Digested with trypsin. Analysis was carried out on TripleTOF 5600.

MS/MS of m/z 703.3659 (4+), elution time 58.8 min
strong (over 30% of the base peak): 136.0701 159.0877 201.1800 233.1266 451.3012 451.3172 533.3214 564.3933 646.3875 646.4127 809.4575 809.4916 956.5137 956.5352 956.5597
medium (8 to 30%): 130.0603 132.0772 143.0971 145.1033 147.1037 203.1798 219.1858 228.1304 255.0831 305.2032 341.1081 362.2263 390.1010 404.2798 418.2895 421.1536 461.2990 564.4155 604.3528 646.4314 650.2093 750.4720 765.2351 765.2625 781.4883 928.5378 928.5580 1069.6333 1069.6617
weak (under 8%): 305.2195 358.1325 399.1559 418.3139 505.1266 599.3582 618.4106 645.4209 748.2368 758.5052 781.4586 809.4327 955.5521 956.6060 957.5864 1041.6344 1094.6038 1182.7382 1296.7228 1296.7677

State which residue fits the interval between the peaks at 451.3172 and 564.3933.
gap=113.0761; residue=leucine or isoleucine (L/I); residue mass=113.0841

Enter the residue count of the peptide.
It has 17 residues.

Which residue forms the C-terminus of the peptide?
Lysine (K)

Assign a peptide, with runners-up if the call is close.
(+304.21)-IDLYFILNPYC(+57.02)NDDWLK(+304.21) - 0.99

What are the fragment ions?
418.2895: b1
421.1536: internal PYC(+57.02)
451.3172: y1
533.3214: b2
564.3933: y2
618.4106: a3
646.4127: b3
750.4720: y3
809.4575: b4
928.5378: a5
956.5352: b5
1069.6333: b6
1296.7677: b8

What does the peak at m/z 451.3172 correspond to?
Identity of m/z 451.3172: y1 - the last residue (K), charge 1+.